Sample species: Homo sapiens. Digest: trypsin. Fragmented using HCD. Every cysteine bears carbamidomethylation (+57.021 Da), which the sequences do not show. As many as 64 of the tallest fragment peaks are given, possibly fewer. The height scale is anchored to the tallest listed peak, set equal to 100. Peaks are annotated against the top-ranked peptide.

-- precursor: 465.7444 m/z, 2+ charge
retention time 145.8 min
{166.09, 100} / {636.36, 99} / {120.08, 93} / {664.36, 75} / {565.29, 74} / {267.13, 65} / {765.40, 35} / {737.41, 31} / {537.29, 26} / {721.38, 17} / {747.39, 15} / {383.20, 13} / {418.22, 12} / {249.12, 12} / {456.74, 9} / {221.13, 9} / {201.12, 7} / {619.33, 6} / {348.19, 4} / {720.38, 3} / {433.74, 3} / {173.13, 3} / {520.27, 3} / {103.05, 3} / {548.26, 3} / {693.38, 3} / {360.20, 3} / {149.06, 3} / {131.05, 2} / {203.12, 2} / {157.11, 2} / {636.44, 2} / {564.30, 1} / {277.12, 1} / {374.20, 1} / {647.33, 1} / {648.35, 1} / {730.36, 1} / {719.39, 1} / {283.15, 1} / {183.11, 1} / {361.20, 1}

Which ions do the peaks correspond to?
y1: 166.09
y2: 267.13
b3: 361.20
b4: 418.22
b5: 565.29
b5(2+): 283.15
b6: 664.36
b7: 765.40
b7(2+): 383.20
y2-18: 249.12
y3-18: 348.19
b5-17: 548.26
b6-17: 647.33
b7-18: 747.39
b7-18(2+): 374.20
a5: 537.29
a6: 636.36
a7: 737.41
precursor-18(2+): 456.74
int(VT-28): 173.13
int(VT-18): 183.11
int(VT): 201.12
F immonium: 120.08

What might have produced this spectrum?
RGFGFVTF
Estimated confidence: 98%